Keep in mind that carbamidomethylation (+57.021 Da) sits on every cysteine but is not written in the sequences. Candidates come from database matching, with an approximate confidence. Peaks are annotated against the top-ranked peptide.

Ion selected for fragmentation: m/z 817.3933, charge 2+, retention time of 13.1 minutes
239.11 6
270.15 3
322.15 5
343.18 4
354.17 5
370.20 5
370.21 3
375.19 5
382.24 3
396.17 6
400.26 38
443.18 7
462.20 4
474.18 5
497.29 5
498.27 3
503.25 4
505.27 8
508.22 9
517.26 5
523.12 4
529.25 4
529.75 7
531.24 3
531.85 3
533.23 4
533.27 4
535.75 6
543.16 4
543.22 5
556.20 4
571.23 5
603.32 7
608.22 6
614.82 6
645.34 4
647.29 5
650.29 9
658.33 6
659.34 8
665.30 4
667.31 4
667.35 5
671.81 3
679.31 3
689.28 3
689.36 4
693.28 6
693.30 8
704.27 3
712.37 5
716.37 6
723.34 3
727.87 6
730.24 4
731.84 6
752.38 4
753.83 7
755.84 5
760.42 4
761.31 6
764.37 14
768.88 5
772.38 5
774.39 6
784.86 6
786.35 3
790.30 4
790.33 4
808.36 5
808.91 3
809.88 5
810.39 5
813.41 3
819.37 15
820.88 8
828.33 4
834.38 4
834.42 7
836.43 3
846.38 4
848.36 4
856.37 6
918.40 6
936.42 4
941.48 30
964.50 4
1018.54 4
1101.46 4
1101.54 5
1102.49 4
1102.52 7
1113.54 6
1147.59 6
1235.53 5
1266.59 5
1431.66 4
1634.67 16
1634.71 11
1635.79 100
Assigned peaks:
400.26  y4
941.48  y9
693.30  b6
505.27  a5
918.40  b8
716.37  y7
1101.54  y10
533.27  b5
665.30  a6
382.24  y4-18
370.21  b4
ID: LGQAYCPQCGVPVGK (prob. 90%)
Modified residues: only the fixed ones | Theoretical neutral mass: 1632.7752 Da | Error: -1.9 ppm | Matched intensity: 17% | Protein match: UvrABC system protein A (Amuc_2176, B2UPV5) | Order not shown by the fragments: L1-A4, P7-Q8, C9-V11, P12-K15

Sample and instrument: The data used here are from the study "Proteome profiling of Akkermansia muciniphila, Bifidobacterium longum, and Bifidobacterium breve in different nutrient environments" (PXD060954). The analysed material came from Akkermansia muciniphila ATCC BAA-835. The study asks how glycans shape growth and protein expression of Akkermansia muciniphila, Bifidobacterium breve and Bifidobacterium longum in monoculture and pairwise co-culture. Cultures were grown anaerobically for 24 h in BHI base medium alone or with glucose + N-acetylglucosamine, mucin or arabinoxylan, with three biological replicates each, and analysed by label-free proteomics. Experimental condition: strain: ATCC BAA-835; treatment: monoculture; medium: BHI base medium; material: cell pellet; time: 24 h. Proteins were subjected to digestion with trypsin. Instrument = timsTOF Pro.